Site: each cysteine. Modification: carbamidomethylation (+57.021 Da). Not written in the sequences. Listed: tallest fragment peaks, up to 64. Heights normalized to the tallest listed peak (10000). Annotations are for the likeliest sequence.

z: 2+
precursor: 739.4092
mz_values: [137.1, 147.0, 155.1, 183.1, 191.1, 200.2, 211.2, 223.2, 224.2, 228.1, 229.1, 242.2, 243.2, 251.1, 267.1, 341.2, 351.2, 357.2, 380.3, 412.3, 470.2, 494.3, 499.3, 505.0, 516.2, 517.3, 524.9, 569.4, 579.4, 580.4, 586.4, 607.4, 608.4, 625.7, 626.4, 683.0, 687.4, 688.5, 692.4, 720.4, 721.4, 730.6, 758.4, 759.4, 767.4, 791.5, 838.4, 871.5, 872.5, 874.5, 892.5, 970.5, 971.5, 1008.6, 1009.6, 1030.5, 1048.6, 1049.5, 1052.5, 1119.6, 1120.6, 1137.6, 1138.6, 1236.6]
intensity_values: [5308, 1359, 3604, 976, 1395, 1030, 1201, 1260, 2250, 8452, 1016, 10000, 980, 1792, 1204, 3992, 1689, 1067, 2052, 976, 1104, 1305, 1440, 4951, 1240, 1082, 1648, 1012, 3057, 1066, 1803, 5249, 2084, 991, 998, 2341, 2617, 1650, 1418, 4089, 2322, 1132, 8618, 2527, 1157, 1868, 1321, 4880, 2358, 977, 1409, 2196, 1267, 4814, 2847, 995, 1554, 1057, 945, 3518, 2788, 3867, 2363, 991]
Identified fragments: 137.1 [y1-H2O], 155.1 [y1], 200.2 [a2], 211.2 [b2-NH3], 224.2 [y2-H2O], 228.1 [b2], 242.2 [y2], 341.2 [y3 or b3], 412.3 [y4], 470.2 [b4], 499.3 [y5], 505.0 [y10^2+], 579.4 [a5], 586.4 [y6], 607.4 [b5], 608.4 [b5 isotope], 683.0 [y13^2+], 687.4 [y7], 692.4 [a6], 720.4 [b6], 721.4 [b6 isotope], 730.6 [precursor-H2O^2+], 758.4 [y8], 759.4 [y8 isotope], 791.5 [b7], 871.5 [y9], 872.5 [y9 isotope], 874.5 [b8-H2O], 892.5 [b8], 1008.6 [y10], 1009.6 [y10 isotope], 1048.6 [b10-H2O], 1119.6 [b11-H2O], 1137.6 [y11], 1138.6 [y11 isotope], 1236.6 [b12]
Candidate peptides: {"LNLEHIATSSAVSK(+8)": "99%"}
PTMs: a heavy SILAC label on K14
Molecular formula: C57[13C]6H108N16[15N]2O22
Precursor mass error: +0.7 ppm
Bonds covered: 12 of 13
Protein: Vacuolar protein sorting-associated protein 35 (VPS35, Q96QK1)
Precursor neutral mass: 1476.804 Da

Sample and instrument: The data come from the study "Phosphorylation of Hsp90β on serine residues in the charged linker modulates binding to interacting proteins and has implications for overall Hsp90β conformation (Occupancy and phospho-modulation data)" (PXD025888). The biological source of the sample is Homo sapiens. Instrument: Orbitrap Fusion. The fragment scans are low resolution (about ±0.5 m/z).